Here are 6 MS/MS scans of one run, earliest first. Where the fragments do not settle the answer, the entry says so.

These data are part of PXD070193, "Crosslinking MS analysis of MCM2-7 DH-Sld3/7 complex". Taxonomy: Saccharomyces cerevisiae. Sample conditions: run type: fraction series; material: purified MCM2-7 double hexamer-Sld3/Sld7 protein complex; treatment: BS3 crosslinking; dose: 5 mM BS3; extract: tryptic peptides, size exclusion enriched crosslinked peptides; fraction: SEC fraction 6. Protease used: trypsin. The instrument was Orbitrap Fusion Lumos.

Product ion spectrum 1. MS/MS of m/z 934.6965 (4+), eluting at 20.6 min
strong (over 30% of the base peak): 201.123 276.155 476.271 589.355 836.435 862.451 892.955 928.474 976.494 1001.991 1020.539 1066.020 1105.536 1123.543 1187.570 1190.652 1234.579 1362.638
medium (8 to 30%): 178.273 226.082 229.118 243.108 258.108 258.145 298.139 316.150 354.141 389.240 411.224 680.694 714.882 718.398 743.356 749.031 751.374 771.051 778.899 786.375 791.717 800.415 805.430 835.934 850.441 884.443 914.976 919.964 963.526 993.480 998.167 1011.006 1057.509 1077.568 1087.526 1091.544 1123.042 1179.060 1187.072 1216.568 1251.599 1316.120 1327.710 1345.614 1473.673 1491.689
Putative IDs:
1. DISIANHVINIHTGNANAM(ox)QNQQEENGSEISIEK isolated at M+1 0.85
PTMs: oxidation on M19
Protein match: Minichromosome maintenance protein 5 (MCM5, P29496)
Peak assignments: 928.474 [b18++], 476.271 [y4], 1001.991 [b19++], 1234.579 [y11], 1105.536 [y10], 892.955 [b17++], 976.494 [y9], 862.451 [y8], 1066.020 [b20++], 201.123 [a2], 1123.543 [b21++ isotope], 1362.638 [y12], 589.355 [y5], 1187.570 [b22++ isotope], 836.435 [b16++ isotope], 276.155 [y2], 1190.652 [b11], 1345.614 [y12-NH3], 850.441 [b8], 835.934 [b16++], 1123.042 [b21++], 791.717 [b22+++], 805.430 [y7], 993.480 [b19-NH3++], 258.145 [y2-H2O], 718.398 [y6], 1216.568 [y11-H2O], 919.964 [b18-NH3++], 963.526 [b9], 1077.568 [b10], 389.240 [y3], 800.415 [b15++], 751.374 [b7], 298.139 [b3-H2O], 1057.509 [b20-NH3++], 1087.526 [y10-H2O], 316.150 [b3], 243.108 [internal QN], 1187.072 [b22++], 1473.673 [y13-NH3], 411.224 [b4-H2O], 714.882 [b13++], 229.118 [b2], 1327.710 [b12], 884.443 [b17-NH3++], 749.031 [b21+++], 258.108 [internal QE]

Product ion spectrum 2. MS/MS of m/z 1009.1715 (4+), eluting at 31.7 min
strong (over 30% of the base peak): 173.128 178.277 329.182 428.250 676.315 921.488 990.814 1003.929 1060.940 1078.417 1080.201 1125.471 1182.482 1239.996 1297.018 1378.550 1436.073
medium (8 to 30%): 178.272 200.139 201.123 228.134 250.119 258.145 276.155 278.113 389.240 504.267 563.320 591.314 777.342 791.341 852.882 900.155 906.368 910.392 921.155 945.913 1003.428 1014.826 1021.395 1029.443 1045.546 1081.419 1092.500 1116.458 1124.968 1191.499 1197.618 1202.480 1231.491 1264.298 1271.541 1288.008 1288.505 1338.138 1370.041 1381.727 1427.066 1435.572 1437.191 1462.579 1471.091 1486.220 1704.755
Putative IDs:
1. SIQVYNSN(deam)NAANYNDDQDDADERDLLGDDDGDDLEK isolated at M+1 0.55
2. SIQVYNSNN(deam)AANYNDDQDDADERDLLGDDDGDDLEK isolated at M+1 0.35
Protein match: DNA replication licensing factor MCM3 (MCM3, P24279)
Peak assignments (best match): 329.182 [b3], 1297.018 [y23++], 173.128 [a2], 1078.417 [y10], 428.250 [b4], 1436.073 [y25++ isotope], 1239.996 [y22++], 676.315 [y6], 1378.550 [y24++], 1182.482 [y21++], 1003.929 [y18++ isotope], 1060.940 [y19++], 1125.471 [y20++ isotope], 906.368 [y8], 1003.428 [y18++], 945.913 [y17++], 1435.572 [y25++], 201.123 [b2], 1288.505 [y23-NH3++], 1116.458 [y20-NH3++], 504.267 [y4], 791.341 [y7], 852.882 [y15++], 1471.091 [y26++], 1124.968 [y20++], 910.392 [y16++], 1191.499 [y11], 1231.491 [y22-NH3++], 1021.395 [y9], 591.314 [b5], 1370.041 [y24-NH3++], 278.113 [internal YN], 1427.066 [y25-NH3++], 250.119 [internal YN-CO], 389.240 [y3], 258.145 [y2-H2O], 228.134 [internal QV], 1704.755 [y15], 1202.480 [y32+++], 1288.008 [y23-H2O++], 276.155 [y2], 1462.579 [y26-NH3++], 563.320 [a5], 1092.500 [b10], 200.139 [internal QV-CO]

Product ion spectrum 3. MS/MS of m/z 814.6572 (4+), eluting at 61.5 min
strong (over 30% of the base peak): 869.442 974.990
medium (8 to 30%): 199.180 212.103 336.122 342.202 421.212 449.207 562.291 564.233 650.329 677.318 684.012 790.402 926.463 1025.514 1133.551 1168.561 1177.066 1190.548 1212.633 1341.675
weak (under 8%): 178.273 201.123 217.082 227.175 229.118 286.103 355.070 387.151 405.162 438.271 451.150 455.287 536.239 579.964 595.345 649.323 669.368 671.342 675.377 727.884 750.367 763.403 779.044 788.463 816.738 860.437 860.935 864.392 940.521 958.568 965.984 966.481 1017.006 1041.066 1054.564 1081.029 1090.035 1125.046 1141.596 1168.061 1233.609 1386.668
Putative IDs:
1. AC(triox)ILDILLSSETPNPDAIEASNGTIQEHKK 0.85
PTMs: trioxidation on C2
Mass error: +0.6 ppm
Protein match: DNA replication regulator SLD3 (SLD3, P53135)
Peak assignments: 974.990 [y18++], 869.442 [y16++], 564.233 [b5], 1025.514 [y19++], 1177.066 [y22++], 650.329 [y18+++], 336.122 [b3], 449.207 [b4], 677.318 [b6], 212.103 [internal PN], 342.202 [internal ILD], 926.463 [y17++], 1341.675 [y12], 790.402 [b7], 1133.551 [y21++], 562.291 [y10-H2O++], 1168.561 [y22-NH3++], 421.212 [a4], 199.180 [internal IL-CO], 1212.633 [y11], 684.012 [y19+++], 579.964 [y16+++], 1141.596 [y10], 227.175 [internal IL], 405.162 [internal SSET], 860.935 [y16-NH3++], 966.481 [y18-NH3++], 763.403 [y14++], 940.521 [y8], 201.123 [internal LS], 1090.035 [y20++], 671.342 [y12++], 1054.564 [y9], 860.437 [y24+++], 1233.609 [y23++], 455.287 [internal ILDI], 1168.061 [y22-H2O++], 649.323 [a6], 965.984 [y18-H2O++], 1125.046 [y21-NH3++], 536.239 [a5], 217.082 [internal SE], 669.368 [y5], 727.884 [y13++], 229.118 [internal LD], 1017.006 [y19-NH3++], 1081.029 [y20-H2O++]

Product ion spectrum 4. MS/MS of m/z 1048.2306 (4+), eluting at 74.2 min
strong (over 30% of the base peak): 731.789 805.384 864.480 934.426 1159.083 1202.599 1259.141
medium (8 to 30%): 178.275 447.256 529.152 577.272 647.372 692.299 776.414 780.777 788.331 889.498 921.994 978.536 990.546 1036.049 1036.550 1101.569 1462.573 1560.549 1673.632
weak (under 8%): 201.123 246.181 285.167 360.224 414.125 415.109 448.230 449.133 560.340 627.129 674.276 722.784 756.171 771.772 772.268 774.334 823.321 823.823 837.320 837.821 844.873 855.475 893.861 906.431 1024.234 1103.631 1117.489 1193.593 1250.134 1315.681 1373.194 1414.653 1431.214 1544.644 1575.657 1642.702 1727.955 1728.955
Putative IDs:
1. RQYEDLENS(ph)DDDLLSDMDIDPLREELTLESLSNVK 0.95
PTMs: phosphorylation on S9
Mass error: -0.0 ppm
Protein match: DNA replication licensing factor MCM2 (MCM2, P29469)
Peak assignments: 1202.599 [y21++], 1259.141 [y22++], 864.480 [y15++], 934.426 [b7], 731.789 [b12-H3PO4++], 1159.083 [y20++], 805.384 [b6], 1036.550 [y18++ isotope], 692.299 [b5], 1101.569 [y19++], 780.777 [b12++], 1036.049 [y18++], 1560.549 [b12], 921.994 [y16++], 776.414 [y7], 978.536 [y17++], 647.372 [y6], 990.546 [y9], 577.272 [b4], 447.256 [y4], 788.331 [b13-H3PO4++], 1462.573 [b12-H3PO4], 1673.632 [b13], 889.498 [y8], 1315.681 [y23++], 360.224 [y3], 837.821 [b13++ isotope], 1193.593 [y21-H2O++], 1575.657 [b13-H3PO4], 1103.631 [y10], 772.268 [b12-NH3++], 844.873 [b14-H3PO4++], 448.230 [b3], 560.340 [y5], 1373.194 [y24++], 1728.955 [y15 isotope], 837.320 [b13++], 1250.134 [y22-H2O++], 246.181 [y2], 855.475 [y15-H2O++], 771.772 [b12-H2O++], 1727.955 [y15], 285.167 [b2], 1117.489 [b9-H3PO4], 201.123 [internal LS], 906.431 [a7], 893.861 [b14++], 1642.702 [b27-NH3++], 449.133 [internal SDMD]

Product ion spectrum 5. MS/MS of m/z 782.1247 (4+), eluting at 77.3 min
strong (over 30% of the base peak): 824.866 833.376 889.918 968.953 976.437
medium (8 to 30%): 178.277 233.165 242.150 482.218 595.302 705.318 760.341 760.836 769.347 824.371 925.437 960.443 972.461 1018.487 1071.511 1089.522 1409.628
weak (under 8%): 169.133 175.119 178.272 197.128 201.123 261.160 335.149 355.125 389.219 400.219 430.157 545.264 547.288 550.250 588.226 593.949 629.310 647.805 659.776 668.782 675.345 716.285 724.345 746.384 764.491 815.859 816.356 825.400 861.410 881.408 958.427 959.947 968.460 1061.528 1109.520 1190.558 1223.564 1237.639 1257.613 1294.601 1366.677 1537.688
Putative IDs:
1. FLQGTQADDLVSAIQQN(deam)ANHFTELFC(cam)R isolated at M+1 0.90
PTMs: deamidation on N17 and carbamidomethylation on C26
Protein match: DNA replication licensing factor MCM7 (MCM7, P38132)
Peak assignments: 968.953 [y16++], 976.437 [b9], 889.918 [y14++], 824.866 [y13-NH3++], 833.376 [y13++], 1018.487 [y17++], 1089.522 [b10], 925.437 [y15++], 769.347 [y12++], 824.371 [y13-H2O++], 972.461 [y7], 760.836 [y12-NH3++], 960.443 [y16-NH3++], 1071.511 [b10-H2O], 233.165 [a2], 705.318 [y11++], 482.218 [y3], 595.302 [y4], 760.341 [y12-H2O++], 1409.628 [y11], 242.150 [internal LQ], 1109.520 [y8], 1294.601 [y10], 389.219 [b3], 746.384 [b7], 724.345 [y5], 675.345 [b6], 261.160 [b2], 959.947 [y16-H2O++], 1223.564 [y9], 958.427 [b9-H2O], 861.410 [b8], 1537.688 [y12], 825.400 [y6], 881.408 [y14-NH3++], 1257.613 [b12-H2O], 335.149 [y2], 547.288 [b5], 647.805 [y10++], 400.219 [internal LQGT], 1061.528 [a10], 430.157 [internal QADD], 175.119 [y1]

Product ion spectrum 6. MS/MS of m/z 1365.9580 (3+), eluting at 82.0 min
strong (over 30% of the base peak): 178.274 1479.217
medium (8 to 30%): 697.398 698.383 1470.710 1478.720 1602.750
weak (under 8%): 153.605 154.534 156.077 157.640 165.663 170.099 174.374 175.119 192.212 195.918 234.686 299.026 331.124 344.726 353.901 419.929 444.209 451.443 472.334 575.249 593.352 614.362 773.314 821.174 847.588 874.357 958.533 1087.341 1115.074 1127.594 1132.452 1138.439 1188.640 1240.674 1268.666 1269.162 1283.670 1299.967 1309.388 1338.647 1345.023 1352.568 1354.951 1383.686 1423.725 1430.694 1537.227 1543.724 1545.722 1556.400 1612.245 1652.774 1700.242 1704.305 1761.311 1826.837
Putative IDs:
1. SENLMDTTMDPPSSMNDALREVVEDETELFPPN(deam)LTR isolated at M+1 0.90
PTMs: deamidation on N33
Protein match: DNA replication licensing factor MCM7 (MCM7, P38132)
Peak assignments: 1479.217 [y26++], 698.383 [y6], 1470.710 [y26-NH3++], 444.209 [b4], 331.124 [b3], 1430.694 [y25++], 1652.774 [y29++], 1338.647 [y23++], 1138.439 [b10], 958.533 [y8], 1115.074 [y19++], 773.314 [b7-H2O], 575.249 [b5], 1543.724 [y13-H2O], 175.119 [y1], 874.357 [b8-H2O]